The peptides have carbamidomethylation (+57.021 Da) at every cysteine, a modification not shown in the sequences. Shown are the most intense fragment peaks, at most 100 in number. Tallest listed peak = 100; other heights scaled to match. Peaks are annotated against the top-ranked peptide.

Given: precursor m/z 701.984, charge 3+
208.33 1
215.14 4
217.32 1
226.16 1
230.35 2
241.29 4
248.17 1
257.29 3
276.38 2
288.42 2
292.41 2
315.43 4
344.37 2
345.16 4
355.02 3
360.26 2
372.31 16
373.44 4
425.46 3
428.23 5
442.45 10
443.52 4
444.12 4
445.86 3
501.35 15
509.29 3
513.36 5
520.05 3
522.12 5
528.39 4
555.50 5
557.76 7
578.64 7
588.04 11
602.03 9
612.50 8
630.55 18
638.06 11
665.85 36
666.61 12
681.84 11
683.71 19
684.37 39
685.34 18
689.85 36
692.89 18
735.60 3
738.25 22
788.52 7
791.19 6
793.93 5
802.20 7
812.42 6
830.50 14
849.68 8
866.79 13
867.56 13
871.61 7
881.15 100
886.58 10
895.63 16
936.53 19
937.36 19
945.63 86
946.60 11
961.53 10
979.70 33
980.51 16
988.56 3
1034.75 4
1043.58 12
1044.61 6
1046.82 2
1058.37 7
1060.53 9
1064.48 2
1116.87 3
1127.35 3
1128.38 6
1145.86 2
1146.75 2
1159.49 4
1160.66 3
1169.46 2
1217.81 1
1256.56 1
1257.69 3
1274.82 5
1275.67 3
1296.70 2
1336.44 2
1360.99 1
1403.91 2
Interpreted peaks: 315.43 (y3), 372.31 (y4), 501.35 (y5), 630.55 (y6), 830.50 (y8), 1060.53 (y10), 881.15 (y16^2), 588.04 (y16^3), 945.63 (y17^2), 215.14 (b2), 344.37 (b3), 1274.82 (b11), 638.06 (b11^2), 738.25 (b13^2), 866.79 (b15^2), 895.63 (b16^2), 979.70 (b18^2), 684.37 (y7-NH3), 812.42 (y8-H2O), 1043.58 (y10-NH3), 602.03 (y11-H2O^2), 936.53 (y17-H2O^2), 886.58 (b16-H2O^2), 373.44 (y4 13C), 685.34 (y7-NH3 13C), 1275.67 (b11 13C)
Likeliest peptide: AE[Methyl]EPVKSECTEEAEEGPAK (85%)
PTMs: methylation on E2 | Molecular formula: C86H138N22O37S | Calculated mass: 2102.9314 Da | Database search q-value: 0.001 | Measured neutral mass: 2102.930 Da

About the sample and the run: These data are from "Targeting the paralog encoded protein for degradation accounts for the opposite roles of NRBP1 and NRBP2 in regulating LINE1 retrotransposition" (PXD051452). The biological source of the sample is Homo sapiens. Experimental condition: strain: MCF-7; material: cells; extract: immunoprecipitate, in-gel trypsin digest. Proteolysis: trypsin. Low-resolution MS/MS; allow 0.5 m/z on fragment masses.